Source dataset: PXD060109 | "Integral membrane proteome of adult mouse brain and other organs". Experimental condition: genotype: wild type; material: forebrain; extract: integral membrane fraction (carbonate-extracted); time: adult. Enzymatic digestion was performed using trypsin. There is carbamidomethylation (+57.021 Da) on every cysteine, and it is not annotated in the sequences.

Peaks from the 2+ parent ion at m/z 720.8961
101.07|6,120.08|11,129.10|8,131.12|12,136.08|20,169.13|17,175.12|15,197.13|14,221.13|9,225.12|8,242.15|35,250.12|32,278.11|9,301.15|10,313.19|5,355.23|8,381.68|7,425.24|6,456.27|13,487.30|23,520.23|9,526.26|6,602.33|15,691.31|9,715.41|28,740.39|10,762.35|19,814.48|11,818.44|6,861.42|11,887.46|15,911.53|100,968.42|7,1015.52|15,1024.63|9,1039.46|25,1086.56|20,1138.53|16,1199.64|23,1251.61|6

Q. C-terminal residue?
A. Arginine (R).

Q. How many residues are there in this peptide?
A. A total of 12 residues.

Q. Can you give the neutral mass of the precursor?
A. Result 1439.778 Da; calc: (m/z − 1.00728) × 2.

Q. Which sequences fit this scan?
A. LQLAQFTITSYR
Match probability: 99%

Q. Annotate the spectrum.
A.
  175.12 y1
  526.26 y4
  740.39 y6
  887.46 y7
  1015.52 y8
  1086.56 y9
  1199.64 y10
  242.15 b2
  355.23 b3
  225.12 b2-NH3
  313.19 QLA internal
  101.07 Q immonium
  120.08 F immonium
  136.08 Y immonium
Probably co-isolated: NYPEGHQAAAVLPVLDLAQR (3+, m/z 721.38): b2 278.11, y4 487.30, y5 602.33, y6 715.41, y7 814.48, y8 911.53, b9 968.42, b10 1039.46, b11 1138.53, b12 1251.61